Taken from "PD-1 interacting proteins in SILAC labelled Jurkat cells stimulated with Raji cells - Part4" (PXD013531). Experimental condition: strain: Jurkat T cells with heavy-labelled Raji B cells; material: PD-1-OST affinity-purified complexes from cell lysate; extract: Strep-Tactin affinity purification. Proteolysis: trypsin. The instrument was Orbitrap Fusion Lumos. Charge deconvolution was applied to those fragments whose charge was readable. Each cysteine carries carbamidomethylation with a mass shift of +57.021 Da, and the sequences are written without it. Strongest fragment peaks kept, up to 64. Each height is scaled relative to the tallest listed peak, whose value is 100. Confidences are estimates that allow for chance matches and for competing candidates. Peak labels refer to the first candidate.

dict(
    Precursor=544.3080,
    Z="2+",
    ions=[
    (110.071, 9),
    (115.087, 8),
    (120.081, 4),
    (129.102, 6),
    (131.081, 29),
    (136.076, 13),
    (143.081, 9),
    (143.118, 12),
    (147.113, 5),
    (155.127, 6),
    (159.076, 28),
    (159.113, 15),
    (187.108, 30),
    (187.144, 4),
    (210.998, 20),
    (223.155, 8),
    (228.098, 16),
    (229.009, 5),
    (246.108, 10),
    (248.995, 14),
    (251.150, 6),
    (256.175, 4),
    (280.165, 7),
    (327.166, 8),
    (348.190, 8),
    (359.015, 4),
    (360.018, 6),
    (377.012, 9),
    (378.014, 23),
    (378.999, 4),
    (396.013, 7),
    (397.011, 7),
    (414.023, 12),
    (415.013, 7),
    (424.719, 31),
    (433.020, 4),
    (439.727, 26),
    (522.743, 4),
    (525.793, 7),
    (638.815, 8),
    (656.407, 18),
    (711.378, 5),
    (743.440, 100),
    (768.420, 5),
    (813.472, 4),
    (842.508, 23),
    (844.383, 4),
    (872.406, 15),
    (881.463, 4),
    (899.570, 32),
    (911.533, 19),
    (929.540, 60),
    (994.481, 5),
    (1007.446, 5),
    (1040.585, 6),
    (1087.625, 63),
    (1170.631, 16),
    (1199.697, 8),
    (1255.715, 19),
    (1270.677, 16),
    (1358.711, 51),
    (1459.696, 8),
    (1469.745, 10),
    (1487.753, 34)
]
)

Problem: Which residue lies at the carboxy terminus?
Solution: Residue: lysine (K).

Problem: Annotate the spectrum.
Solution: 155.127 y1 +K[+8.0142] | 256.175 y2 +T | 656.407 y6 | 743.440 y7 +S | 842.508 y8 +V | 929.540 y9 +S | 159.076 b2 +SA | 246.108 b3 +S | 911.533 y9-H2O | 228.098 b3-H2O | 327.166 b4-H2O | 131.081 a2

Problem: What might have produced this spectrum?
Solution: SASVSSISLTK[+8.0142]
Confidence: very strong
Alternatives: none

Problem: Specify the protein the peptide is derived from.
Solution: Son of sevenless homolog 1 (SOS1, Q07889), residues 1132 to 1142.